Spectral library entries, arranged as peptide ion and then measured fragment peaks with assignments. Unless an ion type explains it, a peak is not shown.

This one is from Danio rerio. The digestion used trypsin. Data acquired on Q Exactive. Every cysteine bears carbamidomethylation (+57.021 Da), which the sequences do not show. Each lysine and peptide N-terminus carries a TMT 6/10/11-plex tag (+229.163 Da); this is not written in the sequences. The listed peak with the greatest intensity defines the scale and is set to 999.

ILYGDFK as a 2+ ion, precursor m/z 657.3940
BEGIN PEAKS
120.081 <30> (immonium F)
136.076 <33> (immonium Y)
230.170 <999> (cleaved tag)
315.259 <272> (a(1))
336.119 <15> (YGD internal)
343.254 <378> (b(1))
376.276 <129> (y(1))
428.343 <41> (a(2))
456.339 <219> (b(2))
523.344 <344> (y(2))
591.407 <34> (a(3))
619.402 <56> (b(3))
638.372 <42> (y(3))
676.423 <33> (b(4))
695.392 <134> (y(4))
791.450 <197> (b(5))
858.457 <131> (y(5))
971.538 <156> (y(6))
END PEAKS
Match confidence: confident

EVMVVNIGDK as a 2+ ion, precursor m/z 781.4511
BEGIN PEAKS
230.170 <999> (cleaved tag)
331.218 <314> (a(1))
359.212 <650> (b(1))
376.275 <587> (y(1))
430.286 <143> (a(2))
458.283 <558> (b(2))
548.322 <273> (y(3))
589.324 <553> (b(3))
688.391 <301> (b(4))
775.449 <129> (y(5))
787.460 <318> (b(5))
874.521 <125> (y(6))
901.501 <128> (b(6))
1186.619 <139> (b(9))
END PEAKS
Match confidence: confident

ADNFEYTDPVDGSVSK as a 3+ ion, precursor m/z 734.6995
BEGIN PEAKS
102.056 <153> (immonium E)
120.081 <260> (immonium F)
136.076 <680> (immonium Y)
169.134 <522> (PV-CO internal)
185.092 <30> (DP-CO internal)
197.129 <115> (PV internal)
213.087 <86> (DP internal)
230.170 <999> (cleaved tag)
247.108 <76> (YT-H2O internal)
265.118 <40> (YT internal)
273.212 <42> (a(1))
301.208 <101> (b(1))
312.156 <249> (DPV internal)
362.135 <35> (YTD-H2O internal)
369.176 <30> (PVDG internal)
376.276 <469> (y(1))
380.146 <26> (YTD internal)
416.235 <370> (b(2))
463.308 <931> (y(2))
530.278 <502> (b(3))
562.376 <342> (y(3))
649.351 <358> (a(4))
649.408 <111> (y(4))
677.345 <473> (b(4))
688.423 <43> (y(5)-H2O)
706.430 <447> (y(5))
778.393 <236> (a(5))
803.449 <105> (y(6)-H2O)
806.388 <995> (b(5))
821.456 <455> (y(6))
920.527 <37> (y(7))
941.455 <98> (a(6))
969.450 <219> (b(6))
1017.577 <152> (y(8))
1052.487 <36> (b(7)-H2O)
1070.493 <80> (b(7))
1167.517 <73> (b(8)-H2O)
1168.506 <31> (b(8)-NH3)
1185.526 <565> (b(8))
END PEAKS
Match confidence: confident

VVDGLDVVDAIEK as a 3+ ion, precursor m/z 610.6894
BEGIN PEAKS
187.108 <53> (VD-CO internal)
215.103 <70> (VD internal)
230.170 <215> (cleaved tag)
286.140 <22> (DGL internal)
301.244 <45> (a(1))
314.172 <20> (DVV internal)
329.239 <121> (b(1))
376.276 <258> (y(1))
428.307 <95> (b(2))
487.308 <56> (y(2)-H2O)
505.319 <460> (y(2))
543.335 <240> (b(3))
600.356 <296> (b(4))
618.402 <149> (y(3))
685.443 <46> (a(5))
689.441 <88> (y(4))
695.430 <10> (b(5)-H2O)
713.440 <105> (b(5))
804.467 <128> (y(5))
828.466 <999> (b(6))
899.539 <17> (a(7))
903.533 <26> (y(6))
927.535 <127> (b(7))
1141.629 <27> (b(9))
END PEAKS
Match confidence: confident